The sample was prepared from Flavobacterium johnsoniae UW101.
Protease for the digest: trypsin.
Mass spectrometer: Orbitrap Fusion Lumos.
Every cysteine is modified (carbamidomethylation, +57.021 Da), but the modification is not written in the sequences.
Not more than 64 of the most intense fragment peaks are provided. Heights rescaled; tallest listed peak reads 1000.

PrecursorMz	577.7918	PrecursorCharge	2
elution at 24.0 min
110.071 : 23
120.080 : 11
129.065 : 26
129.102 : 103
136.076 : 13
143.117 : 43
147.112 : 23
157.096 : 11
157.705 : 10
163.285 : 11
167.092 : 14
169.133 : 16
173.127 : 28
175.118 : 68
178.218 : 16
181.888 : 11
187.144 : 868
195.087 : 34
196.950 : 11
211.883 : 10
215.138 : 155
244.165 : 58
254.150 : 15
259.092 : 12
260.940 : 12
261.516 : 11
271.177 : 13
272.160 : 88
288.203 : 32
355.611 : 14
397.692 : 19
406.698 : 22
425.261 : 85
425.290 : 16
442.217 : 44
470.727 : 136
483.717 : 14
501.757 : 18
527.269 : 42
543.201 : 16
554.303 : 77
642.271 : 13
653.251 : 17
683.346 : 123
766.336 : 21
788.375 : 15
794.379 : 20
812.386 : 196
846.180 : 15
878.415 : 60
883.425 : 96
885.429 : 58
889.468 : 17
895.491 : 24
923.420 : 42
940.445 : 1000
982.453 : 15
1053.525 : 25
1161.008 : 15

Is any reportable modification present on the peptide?
Nope.

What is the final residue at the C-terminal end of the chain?
Residue: arginine (R).

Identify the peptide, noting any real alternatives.
TLGAEEEHLR
Assignment confidence: 99%

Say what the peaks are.
175.118 = y1, 288.203 = y2, 425.261 = y3, 554.303 = y4, 683.346 = y5, 812.386 = y6, 406.698 = y6++, 883.425 = y7, 442.217 = y7++, 940.445 = y8, 470.727 = y8++, 1053.525 = y9, 527.269 = y9++, 215.138 = b2, 272.160 = b3, 271.177 = y2-NH3, 794.379 = y6-H2O, 397.692 = y6-H2O++, 923.420 = y8-NH3, 254.150 = b3-H2O, 187.144 = a2, 244.165 = a3, 129.065 = int(GA), 259.092 = int(EE), 110.071 = H immonium

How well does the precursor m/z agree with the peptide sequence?
The deviation from the calculated m/z of 577.7937 is -3.2 ppm.

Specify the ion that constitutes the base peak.
The m/z 940.445 peak is y8, meaning the last 8 residues (GAEEEHLR), charge 1+.

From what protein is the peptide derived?
Single-stranded-DNA-specific exonuclease RecJ (Fjoh_0590, A5FMF3), residues 497 to 506.

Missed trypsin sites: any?
No missed cleavages.